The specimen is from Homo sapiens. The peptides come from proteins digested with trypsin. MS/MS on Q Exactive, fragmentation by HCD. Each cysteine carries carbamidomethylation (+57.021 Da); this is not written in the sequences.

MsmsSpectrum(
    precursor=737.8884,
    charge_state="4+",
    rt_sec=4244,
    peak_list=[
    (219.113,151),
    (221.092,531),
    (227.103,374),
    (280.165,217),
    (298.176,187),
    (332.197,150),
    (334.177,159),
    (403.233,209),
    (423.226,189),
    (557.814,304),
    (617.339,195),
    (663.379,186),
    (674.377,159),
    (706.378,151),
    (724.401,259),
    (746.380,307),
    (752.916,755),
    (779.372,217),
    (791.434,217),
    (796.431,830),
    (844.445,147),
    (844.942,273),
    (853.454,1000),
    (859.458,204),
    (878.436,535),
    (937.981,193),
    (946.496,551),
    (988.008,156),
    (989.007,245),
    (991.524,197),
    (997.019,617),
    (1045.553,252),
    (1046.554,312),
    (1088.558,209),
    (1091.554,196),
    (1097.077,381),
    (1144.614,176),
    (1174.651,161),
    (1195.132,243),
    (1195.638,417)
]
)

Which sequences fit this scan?
#1 GYLPEPVTVTWNSGTLTNGVRTFPSVR, near certain

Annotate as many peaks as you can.
y11(2+)	617.339
y13(2+)	724.401
y14(2+)	752.916
y15(2+)	796.431
y16(2+)	853.454
y17(2+)	946.496
y18(2+)	997.019
y19(2+)	1046.554
y20(2+)	1097.077
y22(2+)	1195.132
b2	221.092
b3	334.177
y10-18(2+)	557.814
y16-18(2+)	844.445
y16-17(2+)	844.942
y17-17(2+)	937.981
y18-18(2+)	988.008
y20-17(2+)	1088.558
internal PE	227.103
internal PVT-18	280.165
internal PVT	298.176
internal PEPV	423.226
y22(2+)+i	1195.638

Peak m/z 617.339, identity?
m/z: 617.339 | Ion: y11(2+) | Description: the last 11 residues (TNGVRTFPSVR), charge 2+